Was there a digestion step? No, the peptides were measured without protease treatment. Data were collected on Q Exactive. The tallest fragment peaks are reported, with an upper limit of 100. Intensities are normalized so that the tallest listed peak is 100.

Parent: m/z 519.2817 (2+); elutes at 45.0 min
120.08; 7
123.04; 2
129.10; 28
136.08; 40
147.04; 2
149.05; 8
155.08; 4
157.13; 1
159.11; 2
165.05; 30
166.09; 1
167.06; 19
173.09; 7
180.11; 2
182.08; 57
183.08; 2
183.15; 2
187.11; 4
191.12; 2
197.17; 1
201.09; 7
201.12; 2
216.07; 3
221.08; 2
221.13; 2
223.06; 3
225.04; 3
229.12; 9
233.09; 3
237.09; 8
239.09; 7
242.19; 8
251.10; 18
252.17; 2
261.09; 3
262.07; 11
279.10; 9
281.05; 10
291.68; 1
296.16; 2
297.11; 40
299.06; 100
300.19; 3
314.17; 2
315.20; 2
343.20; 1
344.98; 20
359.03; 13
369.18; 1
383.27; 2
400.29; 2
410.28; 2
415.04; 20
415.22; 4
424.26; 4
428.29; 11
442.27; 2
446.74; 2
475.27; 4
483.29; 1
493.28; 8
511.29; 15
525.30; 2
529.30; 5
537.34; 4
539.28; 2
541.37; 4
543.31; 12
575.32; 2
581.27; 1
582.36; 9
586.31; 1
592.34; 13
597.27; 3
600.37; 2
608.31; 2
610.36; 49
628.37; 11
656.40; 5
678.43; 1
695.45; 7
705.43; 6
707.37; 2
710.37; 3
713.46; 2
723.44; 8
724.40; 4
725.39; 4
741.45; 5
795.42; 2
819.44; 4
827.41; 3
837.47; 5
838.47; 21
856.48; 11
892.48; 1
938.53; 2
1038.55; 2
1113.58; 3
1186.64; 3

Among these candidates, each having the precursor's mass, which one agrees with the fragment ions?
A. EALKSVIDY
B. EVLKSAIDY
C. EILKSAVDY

A, peptide EALKSVIDY. Ion matches (b and y): 10 for A, 6 for B and 5 for C.

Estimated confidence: 99%
Marked peaks: immonium Y at 136.08 | a2 at 173.09 | y1 at 182.08 | b2-H2O at 183.08 | b2 at 201.09 | y2-H2O at 279.10 | b3-H2O at 296.16 | y2 at 297.11 | int(SVI) at 300.19 | b3 at 314.17 | int(KSV) at 315.20 | int(SVID) at 415.22 | b4-H2O at 424.26 | int(LKSV) at 428.29 | b4 at 442.27 | b5-H2O at 511.29 | b5 at 529.30 | a6 at 600.37 | b6-H2O at 610.36 | b6 at 628.37 | a7 at 713.46 | b7-H2O at 723.44 | b7 at 741.45 | y7 at 837.47 | b8-H2O at 838.47 | b8 at 856.48